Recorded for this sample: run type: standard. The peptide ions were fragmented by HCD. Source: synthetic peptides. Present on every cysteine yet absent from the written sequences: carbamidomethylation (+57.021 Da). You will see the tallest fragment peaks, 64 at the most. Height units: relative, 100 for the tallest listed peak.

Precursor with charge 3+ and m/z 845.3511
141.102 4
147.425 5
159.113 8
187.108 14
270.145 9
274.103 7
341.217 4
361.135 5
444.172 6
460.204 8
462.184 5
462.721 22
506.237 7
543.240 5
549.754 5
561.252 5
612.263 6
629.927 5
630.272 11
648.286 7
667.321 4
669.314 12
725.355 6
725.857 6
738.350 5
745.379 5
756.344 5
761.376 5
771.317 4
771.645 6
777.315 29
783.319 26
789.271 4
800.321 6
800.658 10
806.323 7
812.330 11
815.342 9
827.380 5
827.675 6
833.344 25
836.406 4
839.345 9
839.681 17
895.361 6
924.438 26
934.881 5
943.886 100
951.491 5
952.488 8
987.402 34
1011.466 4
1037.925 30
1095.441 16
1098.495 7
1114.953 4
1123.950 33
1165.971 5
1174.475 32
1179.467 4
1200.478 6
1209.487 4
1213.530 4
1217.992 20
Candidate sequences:
1. VSTGDTSPCGTEEDSSPASPMHER, 99%
PTMs: only the fixed ones
Chemical formula: C99H156N30O44S2
Cleavages seen: 16 of 23
Residues whose order the peaks leave open: G10-E13, P20-R24
Fragment assignments:
141.102 4 none
147.425 5 none
159.113 8 a2
187.108 14 b2
270.145 9 b3-H2O
274.103 7 internal TGD
341.217 4 none
361.135 5 internal STGD
444.172 6 none
460.204 8 b5
462.184 5 none
462.721 22 y8^2+
506.237 7 y9^2+
543.240 5 b6-H2O
549.754 5 y10^2+
561.252 5 b6
612.263 6 none
629.927 5 none
630.272 11 b7-H2O
648.286 7 b7
667.321 4 none
669.314 12 y5
725.355 6 none
725.857 6 none
738.350 5 none
745.379 5 none
756.344 5 y6
761.376 5 none
771.317 4 none
771.645 6 none
777.315 29 none
783.319 26 y22^3+
789.271 4 none
800.321 6 none
800.658 10 none
806.323 7 none
812.330 11 y23^3+
815.342 9 y15^2+
827.380 5 y7
827.675 6 none
833.344 25 none
836.406 4 none
839.345 9 precursor-H2O^3+
839.681 17 precursor-NH3^3+
895.361 6 y16^2+
924.438 26 y8
934.881 5 y17-H2O^2+
943.886 100 y17^2+
951.491 5 none
952.488 8 none
987.402 34 y18^2+
1011.466 4 y9
1037.925 30 y19^2+
1095.441 16 y20^2+
1098.495 7 y10
1114.953 4 y21-H2O^2+
1123.950 33 y21^2+
1165.971 5 y22-NH3^2+
1174.475 32 y22^2+
1179.467 4 none
1200.478 6 none
1209.487 4 y23-NH3^2+
1213.530 4 y11
1217.992 20 y23^2+